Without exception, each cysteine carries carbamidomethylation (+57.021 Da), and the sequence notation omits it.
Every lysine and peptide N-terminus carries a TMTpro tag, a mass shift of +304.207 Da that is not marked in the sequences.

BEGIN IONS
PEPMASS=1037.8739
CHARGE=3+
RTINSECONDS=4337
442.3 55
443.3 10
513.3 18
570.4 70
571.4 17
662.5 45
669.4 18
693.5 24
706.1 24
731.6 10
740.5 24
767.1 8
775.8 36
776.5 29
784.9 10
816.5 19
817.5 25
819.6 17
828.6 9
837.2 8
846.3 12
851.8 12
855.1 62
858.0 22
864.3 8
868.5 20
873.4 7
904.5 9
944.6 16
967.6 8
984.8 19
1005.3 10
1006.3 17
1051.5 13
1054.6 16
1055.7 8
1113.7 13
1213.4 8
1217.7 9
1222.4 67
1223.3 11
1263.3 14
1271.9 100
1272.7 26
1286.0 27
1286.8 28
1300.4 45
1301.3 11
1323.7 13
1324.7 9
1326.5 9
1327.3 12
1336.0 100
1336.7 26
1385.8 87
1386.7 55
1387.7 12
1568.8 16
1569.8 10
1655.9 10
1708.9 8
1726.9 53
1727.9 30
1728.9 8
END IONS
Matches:
1) ALGEAASFSNASSASAPAYSVQAVGAPGLR | 99%
Modifications: only the fixed ones
Elemental formula: C129[13C]7H216N36[15N]2O45
Calculated monoisotopic mass: 3110.5957 Da
Backbone bonds with an ion: 17 of 29
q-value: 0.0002
Protein: Vacuolar fusion protein MON1 homolog B (MON1B, Q7L1V2)
Location: 382-411
Organism: Homo sapiens
Observed mass: 3110.600 Da
Ion assignments: 1271.9 [b24++] | 1336.0 [b26++] | 1385.8 [y14] | 570.4 [y6] | 1222.4 [b23++] | 855.1 [b16-H2O++] | 1386.7 [y14 M+1] | 442.3 [y4] | 1726.9 [b16] | 662.5 [b11++] | 1300.4 [b25++] | 1727.9 [b16 M+1] | 817.5 [b6] | 740.5 [y8] | 693.5 [y14++] | 706.1 [b12++] | 868.5 [y9] | 669.4 [y7] | 513.3 [y5] | 819.6 [b15-H2O++] | 571.4 [y6 M+1] | 1568.8 [b14] | 1054.6 [y11] | 1113.7 [b21-H2O++] | 1323.7 [b11] | 1051.5 [b8] | 851.8 [y18++] | 1655.9 [b15] | 443.3 [y4 M+1] | 1569.8 [b14 M+1] | 1324.7 [b11 M+1] | 828.6 [b15++] | 1217.7 [y12] | 904.5 [b7] | 1708.9 [b16-H2O] | 967.6 [y10] | 864.3 [b16++] | 1055.7 [y11 M+1]

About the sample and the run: The sample was prepared from Homo sapiens. Proteins were subjected to digestion with trypsin. Spectra were recorded on Orbitrap Eclipse using CID fragmentation. Fragment tolerance: 0.5 m/z.